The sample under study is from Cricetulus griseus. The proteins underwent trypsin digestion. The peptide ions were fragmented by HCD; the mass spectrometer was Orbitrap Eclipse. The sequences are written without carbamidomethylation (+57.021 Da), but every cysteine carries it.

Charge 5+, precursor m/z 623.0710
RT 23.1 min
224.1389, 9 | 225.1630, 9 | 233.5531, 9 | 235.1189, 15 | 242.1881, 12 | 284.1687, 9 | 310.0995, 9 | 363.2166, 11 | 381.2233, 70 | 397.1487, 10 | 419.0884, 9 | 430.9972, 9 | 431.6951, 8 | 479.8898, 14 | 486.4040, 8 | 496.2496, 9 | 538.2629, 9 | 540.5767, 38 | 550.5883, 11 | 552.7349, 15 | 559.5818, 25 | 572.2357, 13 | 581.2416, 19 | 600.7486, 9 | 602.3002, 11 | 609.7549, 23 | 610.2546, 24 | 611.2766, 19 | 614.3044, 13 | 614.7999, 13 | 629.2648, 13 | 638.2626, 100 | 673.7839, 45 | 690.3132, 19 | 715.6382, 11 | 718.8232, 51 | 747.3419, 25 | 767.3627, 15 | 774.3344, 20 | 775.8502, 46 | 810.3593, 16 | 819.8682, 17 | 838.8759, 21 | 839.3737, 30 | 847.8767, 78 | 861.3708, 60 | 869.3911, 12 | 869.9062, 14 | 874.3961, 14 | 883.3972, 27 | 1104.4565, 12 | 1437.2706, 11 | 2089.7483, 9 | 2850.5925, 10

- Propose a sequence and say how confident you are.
  LKTENAGDQHGGGGGGGGSGAAGGGGGESYDDPHK
Confidence in the match: 99%
Lower-ranked matches: none found

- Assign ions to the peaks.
  225.1630 is b2-NH3, 235.1189 is internal PH, 242.1881 is b2, 284.1687 is y2, 381.2233 is y3, 496.2496 is y4, 552.7349 is y10^2, 572.2357 is y11-H2O^2, 581.2416 is y11^2, 600.7486 is y12-H2O^2, 609.7549 is y12^2, 610.2546 is y12^2 iso1, 611.2766 is y5, 629.2648 is y13-H2O^2, 638.2626 is y13^2, 673.7839 is y14^2, 690.3132 is b15^2, 718.8232 is b16^2, 747.3419 is b17^2, 774.3344 is y6, 775.8502 is b18^2, 810.3593 is b19-H2O^2, 838.8759 is b20-H2O^2, 839.3737 is b20-NH3^2, 847.8767 is b20^2, 861.3708 is y7, 874.3961 is b21-H2O^2, 883.3972 is b21^2, 1104.4565 is y10

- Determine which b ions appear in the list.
  b2, b15, b16, b17, b18, b20 and b21.

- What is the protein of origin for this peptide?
  Heterogeneous nuclear ribonucleoprotein L (Hnrnpl, A0A8C2L885), residues 61 to 95.